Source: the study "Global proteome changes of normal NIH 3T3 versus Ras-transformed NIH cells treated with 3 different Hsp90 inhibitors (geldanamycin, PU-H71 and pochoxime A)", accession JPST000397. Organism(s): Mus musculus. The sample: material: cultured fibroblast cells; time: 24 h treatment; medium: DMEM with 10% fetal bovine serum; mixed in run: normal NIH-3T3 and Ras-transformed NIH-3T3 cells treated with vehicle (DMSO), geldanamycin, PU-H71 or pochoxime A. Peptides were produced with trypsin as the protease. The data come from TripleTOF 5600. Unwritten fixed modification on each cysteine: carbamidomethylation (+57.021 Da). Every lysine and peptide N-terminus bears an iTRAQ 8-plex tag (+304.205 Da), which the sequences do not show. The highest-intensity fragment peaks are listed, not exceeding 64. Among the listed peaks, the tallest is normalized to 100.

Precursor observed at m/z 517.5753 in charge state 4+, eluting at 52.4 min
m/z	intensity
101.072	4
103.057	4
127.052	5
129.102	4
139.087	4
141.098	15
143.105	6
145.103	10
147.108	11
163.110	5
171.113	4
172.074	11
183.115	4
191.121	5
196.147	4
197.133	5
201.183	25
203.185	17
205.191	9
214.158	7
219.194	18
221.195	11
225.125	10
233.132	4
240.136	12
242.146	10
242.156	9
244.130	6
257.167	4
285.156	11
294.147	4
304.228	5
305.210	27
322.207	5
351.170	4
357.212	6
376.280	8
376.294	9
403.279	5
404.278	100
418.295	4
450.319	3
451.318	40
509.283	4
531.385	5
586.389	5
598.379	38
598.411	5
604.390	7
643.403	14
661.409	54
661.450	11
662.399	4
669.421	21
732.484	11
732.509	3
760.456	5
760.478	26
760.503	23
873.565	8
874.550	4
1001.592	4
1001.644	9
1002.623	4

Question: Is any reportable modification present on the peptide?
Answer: Negative.

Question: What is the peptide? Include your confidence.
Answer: VISGVLQLGNIAFK (firm)

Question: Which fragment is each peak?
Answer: 404.278 is b1+ | 661.409 is b4+ | 451.318 is y1+ | 598.379 is y2+ | 305.210 is cleaved tag | 760.478 is b5+ | 669.421 is y3+ | 643.403 is b4-H2O+ | 732.484 is a5+ | 242.146 is LQ internal | 1001.644 is b7+ | 376.280 is a1+ | 873.565 is b6+ | 604.390 is b3+ | 357.212 is ISGV internal | 586.389 is b3-H2O+ | 101.072 is imm(Q) | 171.113 is LG internal

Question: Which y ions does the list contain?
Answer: y1, y2 and y3.

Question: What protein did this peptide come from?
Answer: Myosin-9 (Myh9, Q8VDD5), residues 342 to 355.

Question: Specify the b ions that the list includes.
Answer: b1, b3, b4, b5, b6 and b7.